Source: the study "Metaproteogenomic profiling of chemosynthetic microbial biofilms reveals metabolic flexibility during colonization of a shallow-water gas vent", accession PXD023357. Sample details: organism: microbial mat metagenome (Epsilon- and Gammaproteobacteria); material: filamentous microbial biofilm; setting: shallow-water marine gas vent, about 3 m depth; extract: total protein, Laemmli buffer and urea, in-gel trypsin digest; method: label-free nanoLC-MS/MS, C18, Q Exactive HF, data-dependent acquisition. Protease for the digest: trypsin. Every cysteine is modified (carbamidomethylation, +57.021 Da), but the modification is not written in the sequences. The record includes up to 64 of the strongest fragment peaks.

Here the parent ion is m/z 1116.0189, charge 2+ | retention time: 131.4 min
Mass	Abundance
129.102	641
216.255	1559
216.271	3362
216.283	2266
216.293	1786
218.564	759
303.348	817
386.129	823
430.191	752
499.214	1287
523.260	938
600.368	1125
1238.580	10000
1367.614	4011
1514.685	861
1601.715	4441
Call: LNDSSLSFEPESSMALGSGFR
Confidence in the match: 0.90
Other candidates: none close
Modified residues: none
Elemental formula: C95H147N25O35S
Precursor error: +0.9 ppm
Bond coverage: 6 of 20
Precursor neutral mass: 2230.023 Da
Order not fixed by the main ion series: L1-S4, S5-L6, P10-L16, G17-R21
Ions assigned: 1238.580 (y12), 1601.715 (y15), 1367.614 (y13), 499.214 (b5-H2O), 523.260 (y5), 1514.685 (y14), 430.191 (b4)